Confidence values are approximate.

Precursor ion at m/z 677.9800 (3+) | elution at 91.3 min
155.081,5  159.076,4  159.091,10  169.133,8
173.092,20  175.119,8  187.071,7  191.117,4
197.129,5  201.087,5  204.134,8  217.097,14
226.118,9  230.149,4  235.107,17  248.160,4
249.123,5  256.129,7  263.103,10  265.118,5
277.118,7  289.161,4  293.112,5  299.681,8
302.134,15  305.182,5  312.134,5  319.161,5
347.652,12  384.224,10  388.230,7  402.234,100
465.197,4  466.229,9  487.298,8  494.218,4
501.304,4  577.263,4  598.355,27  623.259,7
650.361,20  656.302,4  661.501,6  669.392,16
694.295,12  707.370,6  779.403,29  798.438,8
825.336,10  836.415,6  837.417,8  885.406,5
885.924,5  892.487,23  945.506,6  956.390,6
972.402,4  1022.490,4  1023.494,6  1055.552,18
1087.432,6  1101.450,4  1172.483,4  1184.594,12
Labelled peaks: 230.149 y2-H2O, 235.107 a2, 248.160 y2, 256.129 internal PGT, 263.103 b2, 299.681 y6²⁺, 305.182 y3, 384.224 y4-H2O, 402.234 y4, 494.218 internal PQMH, 501.304 y5, 598.355 y6, 623.259 internal PQMHE, 669.392 y7, 694.295 internal PQMHEA, 798.438 y8, 945.506 y9, 956.390 b8, 1087.432 b9
Suggested sequence: FDPQMHEAMFEAPVPGTK 0.99
Chemical formula: C91H134N22O27S2; Precursor mass error: -2.4 ppm; Matched intensity: 41%; Bonds covered: 10 of 17; Species: Ruegeria pomeroyi; Order not fixed by the main ion series: F1-D2, P3-A8, T17-K18
Probable co-eluting peptide: ADGSWELQFDGK/2 at m/z 676.81, with 187.071 b2, 204.134 y2, 319.161 y3, 466.229 y4, 707.370 y6, 836.415 y7, 1022.490 y8

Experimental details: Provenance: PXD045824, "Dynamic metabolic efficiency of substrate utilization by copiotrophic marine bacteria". Organisms in this study: Alteromonas macleodii and Ruegeria pomeroyi DSS-3. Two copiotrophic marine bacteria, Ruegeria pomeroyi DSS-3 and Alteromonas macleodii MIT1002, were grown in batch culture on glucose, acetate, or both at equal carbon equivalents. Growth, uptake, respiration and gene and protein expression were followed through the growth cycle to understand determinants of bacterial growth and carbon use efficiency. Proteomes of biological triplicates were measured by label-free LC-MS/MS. Conditions of this sample: strain: DSS-3; material: cells; medium: acetate. Protease used: trypsin. The experiment used Orbitrap Fusion as its mass spectrometer.